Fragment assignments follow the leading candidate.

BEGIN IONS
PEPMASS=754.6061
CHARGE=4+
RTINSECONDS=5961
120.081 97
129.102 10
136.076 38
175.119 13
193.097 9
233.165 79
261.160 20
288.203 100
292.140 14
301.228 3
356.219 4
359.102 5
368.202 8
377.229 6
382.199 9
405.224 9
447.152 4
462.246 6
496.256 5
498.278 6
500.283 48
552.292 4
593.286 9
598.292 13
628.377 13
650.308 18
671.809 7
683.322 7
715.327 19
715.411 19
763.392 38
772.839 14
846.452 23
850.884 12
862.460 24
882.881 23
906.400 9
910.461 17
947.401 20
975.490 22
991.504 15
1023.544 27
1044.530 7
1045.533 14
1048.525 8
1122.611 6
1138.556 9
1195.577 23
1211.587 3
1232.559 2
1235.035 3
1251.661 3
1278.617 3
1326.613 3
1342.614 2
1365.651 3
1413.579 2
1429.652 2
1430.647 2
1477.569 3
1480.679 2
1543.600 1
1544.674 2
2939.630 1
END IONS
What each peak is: y1+ = 175.119 | y2+ = 288.203 | y4+ = 500.283 | y5+ = 628.377 | y6+ = 715.411 | y7+ = 846.452 | y8+ = 975.490 | y9+ = 1138.556 | y10+ = 1195.577 | y10++ = 598.292 | y11+ = 1342.614 | y11++ = 671.809 | y12+ = 1429.652 | y12++ = 715.327 | y13+ = 1544.674 | y13++ = 772.839 | y15++ = 882.881 | y16++ = 947.401 | y22++ = 1232.559 | b2+ = 261.160 | b5+ = 552.292 | b9+ = 910.461 | b10+ = 1023.544 | b11+ = 1122.611 | b12+ = 1251.661 | y11-CH4SO+ = 1278.617 | y12-CH4SO+ = 1365.651 | y12-CH4SO++ = 683.322 | y13-CH4SO+ = 1480.679 | y15-CH4SO++ = 850.884 | a2+ = 233.165 | internal-PGH = 292.140 | internal-LPGH = 405.224 | internal-PGHLG = 462.246 | internal-PGHLGM = 593.286 | imm. F = 120.081 | imm. Y = 136.076 | y12+ isotope = 1430.647
Leading candidate: FLPGHLGMGLVEGYDSM(+15.99)GYEMSKPDLR (99%)
Molecular formula: C133H203N33O41S3; Intensity explained: 77%; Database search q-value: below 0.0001; From protein: DNA topoisomerase 3-alpha (TOP3A, Q13472); Protein positions: 559-585; Protein's organism: Homo sapiens; Neutral mass: 3014.395 Da

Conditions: Taxonomy: Homo sapiens. Experimental condition: strain: MDA-MB-231; material: cell lysate; extract: RNA pull-down with biotinylated antisense probe, on-bead tryptic digest. Digestion of the proteins employed trypsin. Precursors were fragmented using HCD; instrument: Orbitrap Exploris 480.